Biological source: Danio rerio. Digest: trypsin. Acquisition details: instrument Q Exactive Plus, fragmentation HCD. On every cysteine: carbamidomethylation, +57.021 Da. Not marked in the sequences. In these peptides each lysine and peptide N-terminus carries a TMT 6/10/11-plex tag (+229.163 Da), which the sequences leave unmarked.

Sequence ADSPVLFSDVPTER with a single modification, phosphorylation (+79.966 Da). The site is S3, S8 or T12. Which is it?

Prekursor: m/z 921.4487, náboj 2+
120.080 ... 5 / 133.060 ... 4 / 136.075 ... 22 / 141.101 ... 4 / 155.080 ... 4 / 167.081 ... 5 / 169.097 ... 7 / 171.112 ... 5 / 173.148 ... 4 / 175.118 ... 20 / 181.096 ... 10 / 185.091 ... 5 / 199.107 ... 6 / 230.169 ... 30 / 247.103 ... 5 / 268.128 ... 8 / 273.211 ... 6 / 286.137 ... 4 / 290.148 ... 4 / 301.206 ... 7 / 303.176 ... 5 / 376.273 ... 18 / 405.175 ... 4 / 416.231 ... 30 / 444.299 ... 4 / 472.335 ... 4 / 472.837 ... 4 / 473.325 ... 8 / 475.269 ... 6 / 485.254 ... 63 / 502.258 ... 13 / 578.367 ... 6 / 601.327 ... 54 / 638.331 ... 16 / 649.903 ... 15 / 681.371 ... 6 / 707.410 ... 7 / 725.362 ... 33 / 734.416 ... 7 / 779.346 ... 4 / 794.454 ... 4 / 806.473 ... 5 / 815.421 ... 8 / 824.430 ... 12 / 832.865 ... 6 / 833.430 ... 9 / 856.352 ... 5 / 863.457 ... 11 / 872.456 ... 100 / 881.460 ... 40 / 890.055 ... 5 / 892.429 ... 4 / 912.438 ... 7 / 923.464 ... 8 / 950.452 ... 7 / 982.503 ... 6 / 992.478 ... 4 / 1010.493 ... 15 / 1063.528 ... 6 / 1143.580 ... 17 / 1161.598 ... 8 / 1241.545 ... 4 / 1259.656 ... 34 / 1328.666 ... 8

ion(s): y8 at 950.452, y9 at 1063.528 and y11 at 1259.656 | fits: S3 | does not fit: S8. Compatible with y4 at 502.258, y5 at 601.327 and y11 at 1259.656: S3. Not compatible: T12. The position is S3, as in ADS[Phospho]PVLFSDVPTER.

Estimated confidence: 99%
Fragment ions: 175.118: y1; 502.258: y4; 601.327: y5; 950.452: y8; 1063.528: y9; 1259.656: y11; 301.206: b1; 416.231: b2; 779.346: b5; 892.429: b6; 1241.545: b9; 1328.666: y12-H3PO4; 485.254: b3-H3PO4; 681.371: b5-H3PO4; 794.454: b6-H3PO4; 1143.580: b9-H3PO4; 273.211: a1; 872.456: parent-H3PO4²⁺; 912.438: parent-H2O²⁺; 171.112: PT-CO internal; 181.096: PT-H2O internal; 199.107: PT internal; 120.080: imm F; 230.169: intact tag